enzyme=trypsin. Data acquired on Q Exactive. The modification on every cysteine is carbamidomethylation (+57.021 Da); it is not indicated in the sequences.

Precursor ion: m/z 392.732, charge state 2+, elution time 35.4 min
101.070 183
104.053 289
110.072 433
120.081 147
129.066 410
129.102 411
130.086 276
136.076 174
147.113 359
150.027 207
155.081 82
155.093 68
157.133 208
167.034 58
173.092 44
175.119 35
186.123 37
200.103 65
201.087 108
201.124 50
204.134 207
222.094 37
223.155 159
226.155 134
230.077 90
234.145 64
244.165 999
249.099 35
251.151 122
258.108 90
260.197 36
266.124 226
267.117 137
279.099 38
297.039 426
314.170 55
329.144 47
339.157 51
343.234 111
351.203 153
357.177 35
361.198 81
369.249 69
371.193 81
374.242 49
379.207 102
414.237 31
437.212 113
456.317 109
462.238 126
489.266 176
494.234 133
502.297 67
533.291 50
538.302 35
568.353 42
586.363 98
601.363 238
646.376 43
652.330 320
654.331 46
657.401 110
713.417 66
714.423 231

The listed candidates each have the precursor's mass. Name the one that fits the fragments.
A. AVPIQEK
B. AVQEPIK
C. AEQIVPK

C.

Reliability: high
Assigned peaks: 147.113 [y1+], 244.165 [y2+], 343.234 [y3+], 456.317 [y4+], 713.417 [y6+], 201.087 [b2+], 329.144 [b3+], 129.102 [y1-H2O+], 130.086 [y1-NH3+], 226.155 [y2-H2O+], 173.092 [a2+], 371.193 [int EQI], 101.070 [immonium Q]